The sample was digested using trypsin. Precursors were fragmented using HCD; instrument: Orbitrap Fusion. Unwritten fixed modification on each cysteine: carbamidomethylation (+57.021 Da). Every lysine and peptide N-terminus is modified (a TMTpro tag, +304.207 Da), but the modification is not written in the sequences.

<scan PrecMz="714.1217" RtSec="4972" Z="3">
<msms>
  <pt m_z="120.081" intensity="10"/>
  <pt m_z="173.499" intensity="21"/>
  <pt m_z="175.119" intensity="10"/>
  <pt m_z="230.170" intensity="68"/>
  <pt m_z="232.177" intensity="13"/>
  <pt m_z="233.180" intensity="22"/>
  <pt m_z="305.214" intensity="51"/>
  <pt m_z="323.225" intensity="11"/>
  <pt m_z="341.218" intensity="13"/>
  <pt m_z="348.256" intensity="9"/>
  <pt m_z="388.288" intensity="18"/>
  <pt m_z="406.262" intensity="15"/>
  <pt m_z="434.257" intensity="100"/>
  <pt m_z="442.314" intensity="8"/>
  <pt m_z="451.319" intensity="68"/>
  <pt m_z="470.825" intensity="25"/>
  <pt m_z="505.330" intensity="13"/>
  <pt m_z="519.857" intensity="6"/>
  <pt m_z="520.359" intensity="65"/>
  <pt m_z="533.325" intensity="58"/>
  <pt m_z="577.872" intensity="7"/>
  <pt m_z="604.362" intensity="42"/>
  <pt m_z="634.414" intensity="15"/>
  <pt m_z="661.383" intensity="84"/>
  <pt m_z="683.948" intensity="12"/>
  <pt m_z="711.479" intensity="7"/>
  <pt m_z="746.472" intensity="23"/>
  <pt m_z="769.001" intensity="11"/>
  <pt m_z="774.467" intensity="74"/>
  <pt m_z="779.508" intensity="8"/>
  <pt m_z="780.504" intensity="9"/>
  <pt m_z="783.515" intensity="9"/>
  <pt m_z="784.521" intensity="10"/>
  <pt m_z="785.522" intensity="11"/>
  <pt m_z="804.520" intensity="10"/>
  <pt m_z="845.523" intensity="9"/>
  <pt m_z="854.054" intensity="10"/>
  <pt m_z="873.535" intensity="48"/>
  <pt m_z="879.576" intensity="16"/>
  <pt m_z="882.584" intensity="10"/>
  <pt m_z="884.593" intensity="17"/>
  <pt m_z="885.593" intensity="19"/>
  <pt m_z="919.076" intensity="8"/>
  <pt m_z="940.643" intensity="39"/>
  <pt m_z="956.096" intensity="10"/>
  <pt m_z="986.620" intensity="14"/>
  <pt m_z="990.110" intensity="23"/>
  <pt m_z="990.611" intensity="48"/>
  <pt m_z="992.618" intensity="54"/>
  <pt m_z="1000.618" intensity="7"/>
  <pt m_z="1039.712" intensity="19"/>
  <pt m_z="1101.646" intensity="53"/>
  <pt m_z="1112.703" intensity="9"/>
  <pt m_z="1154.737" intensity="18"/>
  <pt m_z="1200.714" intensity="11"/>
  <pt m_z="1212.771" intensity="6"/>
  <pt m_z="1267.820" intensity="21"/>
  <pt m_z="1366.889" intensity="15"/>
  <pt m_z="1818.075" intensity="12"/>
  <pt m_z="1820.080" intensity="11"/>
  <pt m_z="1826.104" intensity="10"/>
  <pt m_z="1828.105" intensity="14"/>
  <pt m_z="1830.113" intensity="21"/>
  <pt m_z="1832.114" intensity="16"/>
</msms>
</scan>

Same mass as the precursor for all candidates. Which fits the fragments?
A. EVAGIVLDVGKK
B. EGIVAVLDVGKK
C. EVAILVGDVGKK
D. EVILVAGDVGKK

Select A (EVAGIVLDVGKK). The number of matched b and y ions is 25 for A, 22 for B, 18 for C and 16 for D.

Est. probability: 0.99
Fragment annotation: {"434.257": "b1", "661.383": "b4", "774.467": "b5", "451.319": "y1", "520.359": "y4^2", "533.325": "b2", "1101.646": "b8", "305.214": "tag ion", "873.535": "b6", "604.362": "b3", "940.643": "y3", "470.825": "y3^2", "746.472": "a5", "1267.820": "y6", "1039.712": "y4", "1154.737": "y5", "634.414": "y6^2", "406.262": "a1", "1366.889": "y7", "986.620": "b7", "341.218": "internal VAGI", "505.330": "a2", "683.948": "y7^2", "1200.714": "b9", "769.001": "y9^2", "854.054": "y11^2", "804.520": "y10^2", "845.523": "b11^2", "442.314": "y2^2", "577.872": "y5^2"}